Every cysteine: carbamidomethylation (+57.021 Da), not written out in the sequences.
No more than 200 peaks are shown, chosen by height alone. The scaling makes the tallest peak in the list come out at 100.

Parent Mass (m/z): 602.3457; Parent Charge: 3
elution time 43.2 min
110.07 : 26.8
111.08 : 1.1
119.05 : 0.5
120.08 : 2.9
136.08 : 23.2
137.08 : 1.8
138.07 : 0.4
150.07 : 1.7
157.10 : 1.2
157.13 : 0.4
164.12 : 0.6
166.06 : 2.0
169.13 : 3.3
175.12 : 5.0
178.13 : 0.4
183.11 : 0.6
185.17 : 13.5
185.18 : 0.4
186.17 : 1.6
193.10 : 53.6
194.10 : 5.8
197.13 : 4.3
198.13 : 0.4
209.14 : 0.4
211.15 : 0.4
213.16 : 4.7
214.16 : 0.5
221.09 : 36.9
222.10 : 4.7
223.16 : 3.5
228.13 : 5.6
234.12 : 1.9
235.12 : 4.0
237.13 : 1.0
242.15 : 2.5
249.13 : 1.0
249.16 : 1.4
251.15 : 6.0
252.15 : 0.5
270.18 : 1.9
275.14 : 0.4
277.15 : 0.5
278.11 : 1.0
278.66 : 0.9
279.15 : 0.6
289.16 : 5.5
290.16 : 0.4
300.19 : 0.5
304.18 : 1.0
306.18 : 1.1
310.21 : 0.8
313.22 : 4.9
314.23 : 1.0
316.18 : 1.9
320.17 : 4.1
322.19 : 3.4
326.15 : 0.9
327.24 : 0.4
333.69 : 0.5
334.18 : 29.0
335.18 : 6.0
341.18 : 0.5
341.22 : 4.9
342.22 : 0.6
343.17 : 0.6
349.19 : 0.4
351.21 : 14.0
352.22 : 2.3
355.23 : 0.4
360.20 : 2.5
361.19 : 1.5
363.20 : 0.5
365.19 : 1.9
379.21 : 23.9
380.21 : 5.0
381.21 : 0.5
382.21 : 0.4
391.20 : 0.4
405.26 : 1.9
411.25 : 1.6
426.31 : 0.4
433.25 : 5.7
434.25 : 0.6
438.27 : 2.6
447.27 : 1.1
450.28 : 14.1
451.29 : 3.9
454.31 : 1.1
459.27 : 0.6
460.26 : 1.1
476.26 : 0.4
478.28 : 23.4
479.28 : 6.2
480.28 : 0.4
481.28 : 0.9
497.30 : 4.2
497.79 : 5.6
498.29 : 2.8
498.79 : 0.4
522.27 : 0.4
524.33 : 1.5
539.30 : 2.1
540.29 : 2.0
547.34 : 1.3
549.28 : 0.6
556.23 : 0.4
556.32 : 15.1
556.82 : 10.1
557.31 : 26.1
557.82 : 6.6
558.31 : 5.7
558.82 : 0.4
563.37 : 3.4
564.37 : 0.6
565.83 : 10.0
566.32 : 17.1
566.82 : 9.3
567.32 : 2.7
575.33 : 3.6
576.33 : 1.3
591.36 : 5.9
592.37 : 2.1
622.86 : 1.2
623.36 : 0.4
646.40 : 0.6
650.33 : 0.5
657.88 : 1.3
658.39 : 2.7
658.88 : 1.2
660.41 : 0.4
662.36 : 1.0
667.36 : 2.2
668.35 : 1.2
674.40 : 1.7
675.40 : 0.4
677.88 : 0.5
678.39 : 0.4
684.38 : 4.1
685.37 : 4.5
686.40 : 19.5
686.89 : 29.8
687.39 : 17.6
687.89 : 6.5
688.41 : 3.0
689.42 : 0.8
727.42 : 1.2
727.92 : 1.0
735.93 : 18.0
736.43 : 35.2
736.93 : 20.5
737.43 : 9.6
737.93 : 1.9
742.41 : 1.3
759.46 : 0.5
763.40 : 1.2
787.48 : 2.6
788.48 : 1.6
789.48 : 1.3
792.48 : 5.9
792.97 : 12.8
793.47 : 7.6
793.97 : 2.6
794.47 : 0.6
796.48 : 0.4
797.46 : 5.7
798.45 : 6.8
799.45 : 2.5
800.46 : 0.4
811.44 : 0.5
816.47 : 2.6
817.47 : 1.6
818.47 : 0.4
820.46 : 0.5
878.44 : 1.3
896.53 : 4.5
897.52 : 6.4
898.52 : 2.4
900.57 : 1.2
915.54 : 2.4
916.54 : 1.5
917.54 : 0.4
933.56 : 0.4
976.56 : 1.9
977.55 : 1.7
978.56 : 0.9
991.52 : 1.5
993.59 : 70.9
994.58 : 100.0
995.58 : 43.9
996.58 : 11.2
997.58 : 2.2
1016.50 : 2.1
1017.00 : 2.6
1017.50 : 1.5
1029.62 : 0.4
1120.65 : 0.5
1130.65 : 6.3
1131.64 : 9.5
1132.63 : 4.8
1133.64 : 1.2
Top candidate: GYIVGAIHPVIQPVGQ[+0.9840]R
How sure: 85%
Not ruled out: none found
PTMs: deamidation on Q16 | Formula: C83H133N23O22 | Error: +8.7 ppm | Matched intensity: 65% | Bonds covered: 14 of 16 | Protein: Raftlin-2 (RFTN2, Q52LD8) | Precursor neutral mass: 1804.015 Da | Stretches of unproven order: G1-Y2, G15-Q16
Identified fragments: 110.07 immonium H, 111.08 immonium H M+1, 136.08 immonium Y, 137.08 immonium Y M+1, 157.10 int. VG, 169.13 int. PV-CO, 175.12 y1, 185.17 int. IV-CO, 186.17 int. IV-CO M+1, 193.10 a2, 194.10 a2 M+1, 197.13 int. PV, 198.13 int. PV M+1, 213.16 int. IV, 214.16 int. IV M+1, 221.09 b2, 222.10 b2 M+1, 223.16 int. IH-CO, 228.13 int. VGA, 235.12 int. HP, 242.15 int. IQ, 251.15 int. IH, 252.15 int. IH M+1, 270.18 int. IVG, 279.15 y5++, 306.18 a3, 310.21 int. PVI, 322.19 int. AIH, 334.18 b3, 335.18 b3 M+1, 341.22 int. VIQ, 342.22 int. VIQ M+1, 343.17 y3-H2O, 361.19 y3, 379.21 int. GAIH, 380.21 int. GAIH M+1, 381.21 int. GAIH M+2, 382.21 int. QPVG, 438.27 int. PVIQ, 460.26 y4, 497.79 y9++, 498.29 y9++ M+1, 540.29 y5-NH3, 557.31 y5, 558.31 y5 M+1, 566.32 y10++, 566.82 y10++ M+1, 567.32 y10++ M+2, 622.86 y11++, 658.39 y12++, 658.88 y12++ M+1, 668.35 y6-NH3, 685.37 y6, 686.89 y13++, 687.39 y13++ M+1, 687.89 y13++ M+2, 736.43 y14++, 736.93 y14++ M+1, 737.43 y14++ M+2, 737.93 y14++ M+3, 792.97 y15++, 793.47 y15++ M+1, 793.97 y15++ M+2, 794.47 y15++ M+3, 798.45 y7, 799.45 y7 M+1, 800.46 y7 M+2, 811.44 b8, 897.52 y8, 898.52 y8 M+1, 977.55 y9-NH3, 994.58 y9, 995.58 y9 M+1, 996.58 y9 M+2, 997.58 y9 M+3, 1131.64 y10, 1132.63 y10 M+1, 1133.64 y10 M+2

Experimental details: The sample is from Homo sapiens. Digest: trypsin. The experiment used HCD for fragmentation.